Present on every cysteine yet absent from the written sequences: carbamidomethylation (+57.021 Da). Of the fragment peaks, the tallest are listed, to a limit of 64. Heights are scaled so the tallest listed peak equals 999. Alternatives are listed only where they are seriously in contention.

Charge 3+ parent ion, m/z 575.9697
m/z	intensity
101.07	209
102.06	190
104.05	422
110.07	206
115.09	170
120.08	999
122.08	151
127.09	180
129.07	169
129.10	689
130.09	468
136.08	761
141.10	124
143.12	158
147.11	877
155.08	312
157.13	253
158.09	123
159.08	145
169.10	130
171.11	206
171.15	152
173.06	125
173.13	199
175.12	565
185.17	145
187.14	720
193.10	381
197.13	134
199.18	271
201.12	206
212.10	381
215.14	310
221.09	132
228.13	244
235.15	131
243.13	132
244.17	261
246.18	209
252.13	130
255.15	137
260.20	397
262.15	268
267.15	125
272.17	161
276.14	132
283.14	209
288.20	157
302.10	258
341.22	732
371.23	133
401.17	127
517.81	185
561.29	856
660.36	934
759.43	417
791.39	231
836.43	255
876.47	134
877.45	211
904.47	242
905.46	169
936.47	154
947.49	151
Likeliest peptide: IGGPATQGPGMVVGDELK
Estimated probability: 99%
PTMs: none; Mass error: +6.1 ppm; Bonds covered: 9 of 17; Protein: Protein transport protein Sec23A (SEC23A, Q15436)
Assigned peaks: {"y1+": 147.11, "y2+": 260.20, "y5+": 561.29, "y6+": 660.36, "y7+": 759.43, "y9+": 947.49, "b2+": 171.11, "b3+": 228.13, "b10+": 836.43, "y1-H2O+": 129.10, "y1-NH3+": 130.09, "y3-H2O+": 371.23, "a2+": 143.12, "internal-GGP": 212.10, "internal-QGP": 283.14, "internal-GDE": 302.10, "internal-VGDE": 401.17, "immonium Q": 101.07, "immonium E": 102.06, "immonium M": 104.05}

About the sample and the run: The biological material was derived from Homo sapiens. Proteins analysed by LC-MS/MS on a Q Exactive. The sample: method: Q Exactive, LC-MS/MS. Fragmentation was done with HCD.